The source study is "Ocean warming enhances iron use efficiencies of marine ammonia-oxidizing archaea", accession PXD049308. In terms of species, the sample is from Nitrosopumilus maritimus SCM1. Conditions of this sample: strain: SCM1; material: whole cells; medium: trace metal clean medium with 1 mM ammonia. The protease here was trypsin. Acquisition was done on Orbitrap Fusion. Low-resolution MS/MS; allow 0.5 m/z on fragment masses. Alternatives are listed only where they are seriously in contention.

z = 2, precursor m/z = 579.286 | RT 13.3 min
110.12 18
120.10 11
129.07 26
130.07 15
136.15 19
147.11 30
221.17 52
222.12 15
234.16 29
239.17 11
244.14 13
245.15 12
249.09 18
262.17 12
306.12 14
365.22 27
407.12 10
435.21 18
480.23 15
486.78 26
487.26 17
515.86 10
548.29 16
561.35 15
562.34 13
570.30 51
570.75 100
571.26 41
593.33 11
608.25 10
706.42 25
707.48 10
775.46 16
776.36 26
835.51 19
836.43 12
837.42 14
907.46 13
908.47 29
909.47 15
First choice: QGHELLDMSK
Reliability: 0.99
PTMs: none
Chemical formula: C48H80N14O17S
Calculated mass: 1156.5547 Da
Cleavages seen: 8 of 9
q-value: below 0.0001
From protein: SirA family protein (Nmar_0669, A9A476)
Protein's organism: Nitrosopumilus maritimus
Precursor neutral mass: 1156.557 Da
Fragment assignments: {"110.12": "imm H", "129.07": "y(1)-H2O+", "147.11": "y(1)+", "234.16": "y(2)+", "306.12": "b(3)-NH3+", "365.22": "y(3)+", "435.21": "b(4)-NH3+", "480.23": "y(4)+", "486.78": "y(8)++", "548.29": "b(5)-NH3+", "570.30": "prec-H2O++", "593.33": "y(5)+", "706.42": "y(6)+", "707.48": "y(6)+ M+1", "775.46": "b(7)-H2O+", "776.36": "b(7)-NH3+", "835.51": "y(7)+", "836.43": "y(7)+ M+1", "907.46": "b(8)-NH3+"}